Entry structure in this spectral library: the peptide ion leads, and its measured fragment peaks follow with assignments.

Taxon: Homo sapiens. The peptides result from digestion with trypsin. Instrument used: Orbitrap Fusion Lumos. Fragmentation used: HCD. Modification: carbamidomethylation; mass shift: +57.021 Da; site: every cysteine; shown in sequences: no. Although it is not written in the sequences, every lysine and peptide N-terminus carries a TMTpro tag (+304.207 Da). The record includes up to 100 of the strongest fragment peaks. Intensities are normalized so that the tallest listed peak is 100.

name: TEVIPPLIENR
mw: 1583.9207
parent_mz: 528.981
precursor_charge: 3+
masses: [167.118, 175.119, 178.407, 178.413, 183.149, 195.113, 211.144, 230.170, 272.135, 289.162, 305.215, 308.197, 323.225, 371.216, 393.286, 406.263, 414.749, 418.205, 419.743, 421.281, 440.284, 451.321, 453.271, 475.320, 490.295, 506.326, 507.310, 517.295, 531.289, 534.303, 535.305, 550.323, 564.867, 588.405, 593.378, 606.379, 616.363, 633.372, 634.374, 641.905, 644.372, 660.401, 664.367, 681.393, 682.377, 717.422, 719.462, 724.399, 729.447, 731.438, 741.425, 746.455, 747.457, 758.510, 778.446, 820.467, 821.451, 830.507, 838.477]
heights: [1, 4, 12, 1, 9, 2, 6, 2, 2, 12, 2, 4, 2, 27, 2, 5, 3, 6, 62, 3, 1, 4, 1, 2, 4, 1, 4, 2, 19, 3, 57, 2, 2, 3, 1, 17, 2, 3, 100, 3, 19, 1, 1, 1, 2, 6, 6, 4, 1, 3, 67, 2, 35, 3, 2, 1, 5, 1, 63]
label: ["int PP-CO", "y1", null, null, "int IP-CO", "int PP", "int IP", null, "y2-NH3", "y2", "intact tag", "int IPP", null, "y6++", null, "b1", null, "y3", "y7++", "int IPPL", null, null, "int PLIE", null, null, null, "a2", "b2-H2O", "y4", null, "b2", "int PPLIE", null, null, null, "a3", "b3-H2O", null, "b3", null, "y5", null, "int PPLIEN", null, null, null, "a4", "y6-NH3", "b4-H2O", null, "y6", null, "b4", null, null, "y7-H2O", "y7-NH3", null, "y7"]
Match confidence: very strong

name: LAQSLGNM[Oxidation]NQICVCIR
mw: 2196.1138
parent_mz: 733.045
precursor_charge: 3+
masses: [175.119, 178.399, 178.403, 178.409, 181.060, 199.790, 230.170, 232.111, 246.127, 262.086, 288.203, 305.214, 319.107, 343.711, 352.717, 378.140, 390.303, 400.254, 418.299, 431.208, 434.258, 448.234, 451.321, 470.390, 489.336, 491.279, 506.363, 536.308, 543.419, 547.302, 568.310, 576.368, 604.363, 617.395, 657.865, 676.431, 677.416, 680.847, 686.415, 689.360, 704.427, 705.412, 707.332, 715.396, 717.315, 724.402, 789.516, 799.501, 817.510, 820.417, 830.402, 874.531, 929.020, 931.448, 948.475, 984.466, 988.572, 1045.493, 1062.517, 1146.552, 1210.553, 1299.597, 1300.598, 1316.618, 1363.589, 1381.617, 1820.975, 1886.140]
heights: [5, 2, 2, 100, 1, 1, 1, 1, 1, 2, 2, 1, 2, 3, 1, 1, 1, 2, 7, 1, 4, 8, 2, 1, 7, 4, 1, 2, 2, 5, 3, 4, 16, 11, 1, 1, 1, 1, 5, 1, 12, 13, 19, 1, 1, 5, 2, 3, 7, 15, 2, 5, 1, 2, 4, 1, 3, 2, 8, 1, 1, 1, 1, 3, 1, 1, 3, 1]
label: ["y1", null, null, null, null, null, null, null, null, null, "y2", "intact tag", "int GNM[Oxidation]", null, null, null, "a1", null, "b1", "y3-NH3", null, "y3", null, null, "b2", null, null, null, null, "y4", null, null, null, "b3", null, "a4", null, null, "b4-H2O", null, "b4", null, "y5", null, null, null, "a5", "b5-H2O", "b5", "y6", null, "b6", null, "y7-NH3", "y7", null, "b7", "y8-NH3", "y8", null, null, null, null, "y11-CH4SO", "y11-NH3", null, null, null]
Match confidence: very strong

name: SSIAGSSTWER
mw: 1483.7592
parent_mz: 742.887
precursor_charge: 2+
masses: [147.068, 147.179, 147.291, 147.514, 147.625, 147.737, 147.848, 158.092, 159.092, 175.119, 178.407, 178.414, 230.170, 232.177, 233.180, 260.139, 269.124, 287.135, 304.161, 305.215, 316.129, 360.714, 364.252, 392.247, 429.736, 456.188, 473.214, 479.279, 489.265, 490.241, 538.352, 564.368, 574.262, 574.351, 582.304, 591.288, 592.363, 663.400, 678.319, 718.878, 720.421, 720.875, 727.882, 733.882, 734.475, 750.395, 765.353, 767.202, 805.349, 807.453, 822.373, 866.490, 876.387, 876.475, 893.410, 894.486, 951.506, 967.538, 977.522, 995.533, 1006.494, 1075.518, 1093.525, 1153.615, 1180.558, 1237.581, 1252.590, 1255.602, 1279.601, 1280.608, 1282.632, 1285.620, 1289.603, 1293.615, 1294.612, 1298.627, 1299.632, 1305.616, 1306.608, 1309.618, 1310.640, 1312.626, 1322.631, 1323.479, 1323.629, 1323.729, 1324.628, 1326.469, 1327.482, 1327.639, 1328.477, 1328.643, 1328.742, 1329.646, 1329.743, 1351.625, 1352.625, 1353.627, 1356.638, 1358.642]
heights: [2, 3, 2, 2, 2, 3, 2, 2, 11, 30, 44, 2, 9, 2, 4, 2, 3, 5, 2, 5, 2, 2, 2, 10, 2, 2, 6, 8, 2, 4, 2, 5, 2, 2, 3, 3, 12, 11, 2, 2, 6, 4, 5, 18, 5, 3, 2, 2, 2, 8, 7, 2, 2, 3, 13, 6, 2, 2, 9, 11, 8, 2, 15, 2, 9, 2, 5, 13, 1, 3, 2, 3, 1, 1, 4, 2, 2, 6, 13, 5, 11, 12, 21, 2, 79, 4, 100, 1, 2, 51, 2, 69, 2, 97, 2, 5, 5, 5, 5, 6]
label: [null, null, null, null, null, null, null, "y1-NH3", "imm(W)", "y1", null, null, null, null, null, null, null, "y2-NH3", "y2", "intact tag", null, null, "a1", "b1", null, null, "y3-NH3", "b2", null, "y3", null, "a3", "y4-NH3", "b3-H2O", null, "y4", "b3", "b4", "y5", null, "b5", null, null, "precursor-H2O++", null, null, "y6", null, "y7-NH3", "b6", "y7", "a7", "y8-NH3", "b7-H2O", "y8", "b7", null, "a8", "b8-H2O", "b8", "y9", "y10-H2O", "y10", null, null, null, null, null, null, null, null, null, null, null, null, null, null, null, null, null, null, null, null, null, null, null, null, null, null, null, null, null, null, null, null, null, null, null, null, null]
Match confidence: very strong

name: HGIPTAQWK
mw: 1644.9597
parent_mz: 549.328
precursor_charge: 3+
masses: [110.072, 145.097, 153.102, 155.082, 159.092, 170.060, 171.113, 173.092, 178.404, 178.410, 181.097, 183.076, 199.108, 200.103, 207.643, 221.640, 226.118, 230.170, 233.180, 236.154, 248.194, 250.151, 252.134, 270.124, 270.145, 287.171, 292.696, 298.119, 301.151, 305.215, 306.693, 310.690, 311.135, 315.145, 319.204, 323.225, 355.220, 370.209, 374.228, 380.193, 383.731, 388.288, 396.738, 398.203, 405.744, 410.239, 414.279, 432.257, 434.258, 440.770, 441.263, 442.274, 449.775, 450.317, 451.320, 471.300, 498.292, 499.295, 505.291, 508.343, 509.289, 517.801, 565.363, 583.381, 584.283, 584.384, 611.376, 612.379, 620.336, 620.373, 636.397, 637.399, 719.405, 747.446, 748.431, 765.457, 792.469, 801.457, 810.479, 819.468, 836.495, 853.521, 863.506, 881.516, 920.515, 930.498, 937.542, 947.526, 1009.573, 1034.594]
heights: [1, 1, 1, 2, 9, 2, 12, 2, 3, 15, 16, 3, 12, 4, 2, 6, 2, 5, 2, 3, 1, 13, 14, 4, 7, 9, 26, 2, 2, 5, 13, 7, 1, 1, 2, 1, 2, 2, 9, 2, 2, 3, 18, 12, 5, 1, 4, 4, 1, 1, 2, 14, 3, 3, 62, 1, 3, 66, 1, 1, 2, 8, 2, 2, 1, 39, 4, 100, 1, 1, 2, 62, 1, 3, 16, 13, 3, 2, 2, 4, 15, 2, 2, 5, 3, 1, 6, 2, 4, 5]
label: ["imm(H)", "int TA-CO", null, "int TA-H2O", "imm(W)", null, "int GI", "int TA", null, null, "int PT-H2O", null, "int PT", "int AQ", null, "b1++", null, null, null, null, null, "b2++", "int PTA-H2O", null, "int PTA", null, null, null, "int TAQ", "intact tag", "b3++", "y2-NH3++", null, "int QW", "y2++", null, "b4++", null, null, null, null, null, "b5-H2O++", "int PTAQ", "b5++", "y4-NH3++", "a1", "b6-H2O++", null, null, "b6++", "b1", null, null, "y1", "a2", null, "b2", "b7++", null, "y6-NH3++", "y6++", null, null, "int PTAQW", "a3", null, "b3", null, "y2-NH3", null, "y2", null, "y3-H2O", "y3-NH3", "y3", "b5-H2O", null, "b5", "y4-NH3", "y4", "a6", "b6-H2O", "b6", "y5-NH3", null, "y5", null, "b7", "y6"]
Match confidence: very strong

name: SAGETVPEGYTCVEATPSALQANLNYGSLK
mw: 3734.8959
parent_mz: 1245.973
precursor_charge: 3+
masses: [115.523, 122.698, 136.076, 138.055, 150.841, 157.104, 157.548, 157.639, 167.081, 168.686, 171.874, 178.406, 178.413, 178.416, 180.590, 180.971, 186.076, 191.229, 193.983, 194.286, 197.977, 199.485, 199.789, 214.892, 215.986, 220.284, 226.311, 227.102, 228.133, 229.484, 230.170, 238.118, 256.129, 284.124, 292.146, 293.822, 305.214, 328.740, 341.219, 353.662, 364.333, 367.161, 367.913, 369.213, 419.191, 432.276, 435.164, 451.320, 489.648, 497.273, 530.223, 533.272, 548.235, 559.217, 564.404, 583.158, 628.939, 628.983, 649.348, 651.436, 690.257, 708.458, 724.355, 732.383, 750.395, 806.439, 821.469, 831.452, 837.367, 848.460, 849.463, 871.520, 891.001, 929.634, 936.376, 985.562, 1007.411, 1075.558, 1098.645, 1108.457, 1132.577, 1212.689, 1283.730, 1295.643, 1394.766, 1396.689, 1411.785, 1415.581, 1415.710, 1417.534, 1524.871, 1595.909, 1655.781, 1669.528, 1762.978, 1763.972, 1779.988, 1822.089, 1856.864, 1956.920]
heights: [2, 1, 1, 4, 1, 2, 1, 1, 2, 1, 1, 100, 26, 5, 2, 1, 1, 2, 2, 1, 1, 2, 3, 1, 2, 2, 2, 2, 2, 2, 2, 3, 3, 5, 2, 2, 2, 2, 2, 2, 2, 2, 1, 2, 3, 2, 2, 13, 2, 4, 3, 2, 3, 2, 4, 2, 2, 2, 5, 5, 2, 15, 2, 4, 15, 3, 5, 10, 2, 3, 66, 8, 3, 3, 5, 14, 4, 4, 4, 3, 3, 7, 7, 6, 4, 3, 4, 2, 2, 2, 3, 2, 2, 2, 3, 4, 10, 7, 2, 3]
label: [null, null, "imm(Y)", null, null, null, null, null, null, null, null, null, null, null, null, null, null, null, null, null, null, null, null, null, null, null, null, "int PE", "int NL", null, null, "int PSA-H2O", "int PSA", "int PEG", null, null, "intact tag", null, null, null, null, null, null, "int PSAL", null, null, null, "y1", null, "int PSALQ", null, null, "int PEGYT", null, "y2", null, null, null, "b4", "y3", null, "y4", null, "b5-H2O", "b5", null, "a6", "b6-H2O", null, null, "b6", "y5", null, null, null, "y6", null, "b8", "y7", null, "b9", "y8", "y9", "b10", "y10-NH3", "b11", "y10", null, null, null, "y11", "y12", "b13", null, "y14-NH3", "y14-NH3 isotope", "y14", null, null, "b16"]
Match confidence: very strong